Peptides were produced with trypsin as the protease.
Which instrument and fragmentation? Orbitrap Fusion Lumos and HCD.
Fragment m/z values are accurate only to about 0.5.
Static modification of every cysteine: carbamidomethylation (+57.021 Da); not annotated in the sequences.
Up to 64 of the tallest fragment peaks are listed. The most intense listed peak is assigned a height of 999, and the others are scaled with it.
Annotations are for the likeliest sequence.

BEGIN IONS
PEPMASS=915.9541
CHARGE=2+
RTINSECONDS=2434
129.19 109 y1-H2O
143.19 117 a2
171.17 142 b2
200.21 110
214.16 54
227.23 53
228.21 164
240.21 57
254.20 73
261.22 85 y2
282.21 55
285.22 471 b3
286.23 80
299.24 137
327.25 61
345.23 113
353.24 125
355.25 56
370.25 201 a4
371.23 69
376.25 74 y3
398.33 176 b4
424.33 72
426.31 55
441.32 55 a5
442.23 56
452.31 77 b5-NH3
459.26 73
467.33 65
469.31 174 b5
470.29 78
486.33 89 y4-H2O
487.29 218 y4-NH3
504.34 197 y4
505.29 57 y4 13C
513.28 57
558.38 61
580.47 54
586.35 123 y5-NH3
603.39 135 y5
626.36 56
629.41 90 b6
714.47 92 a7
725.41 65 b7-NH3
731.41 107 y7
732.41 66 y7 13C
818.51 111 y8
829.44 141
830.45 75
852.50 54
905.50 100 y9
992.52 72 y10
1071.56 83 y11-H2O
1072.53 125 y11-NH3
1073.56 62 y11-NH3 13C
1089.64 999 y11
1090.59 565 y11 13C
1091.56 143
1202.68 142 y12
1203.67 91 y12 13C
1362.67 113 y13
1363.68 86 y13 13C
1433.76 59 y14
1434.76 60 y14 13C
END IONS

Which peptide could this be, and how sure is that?
AVNLACLPSSSGAVQDNK, near certain, 99%

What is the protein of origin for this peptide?
Uncharacterized protein (A0A913X2N6), residues 189 to 206.

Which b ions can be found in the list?
b2, b3, b4, b5 and b6.

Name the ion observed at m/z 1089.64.
The signal at m/z 1089.64 corresponds to y11, namely the last 11 residues (PSSSGAVQDNK), charge 1+.